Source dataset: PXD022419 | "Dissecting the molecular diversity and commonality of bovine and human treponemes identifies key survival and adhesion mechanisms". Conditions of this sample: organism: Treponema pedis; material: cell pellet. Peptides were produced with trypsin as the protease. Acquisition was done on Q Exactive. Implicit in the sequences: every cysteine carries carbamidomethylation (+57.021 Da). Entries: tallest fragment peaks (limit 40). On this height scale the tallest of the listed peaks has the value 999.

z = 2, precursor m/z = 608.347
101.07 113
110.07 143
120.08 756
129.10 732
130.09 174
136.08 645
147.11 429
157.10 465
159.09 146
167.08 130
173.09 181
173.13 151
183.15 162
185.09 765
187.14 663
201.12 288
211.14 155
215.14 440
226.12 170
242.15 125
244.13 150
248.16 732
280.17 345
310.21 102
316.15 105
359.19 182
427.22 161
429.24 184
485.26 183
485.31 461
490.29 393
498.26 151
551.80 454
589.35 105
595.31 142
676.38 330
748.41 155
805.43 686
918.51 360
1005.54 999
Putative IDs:
* IPSIESVIETK [99%]
Modifications: none; Monoisotopic mass: 1214.6758 Da; Bond coverage: 9 of 10; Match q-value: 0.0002; Protein: DEAD/DEAH box helicase (TPE_2131, S5ZW85); Protein positions: 370-380
Explained peaks: 129.10 [y1-H2O]; 130.09 [y1-NH3]; 147.11 [y1]; 157.10 [int. PS-CO]; 167.08 [int. PS-H2O]; 173.13 [int. SI-CO]; 183.15 [a2]; 185.09 [int. PS]; 201.12 [int. SI]; 211.14 [b2]; 248.16 [y2]; 280.17 [b3-H2O]; 316.15 [int. ESV]; 359.19 [y3-H2O]; 427.22 [int. PSIE]; 490.29 [y4]; 551.80 [y10++]; 589.35 [y5]; 676.38 [y6]; 805.43 [y7]; 918.51 [y8]; 1005.54 [y9]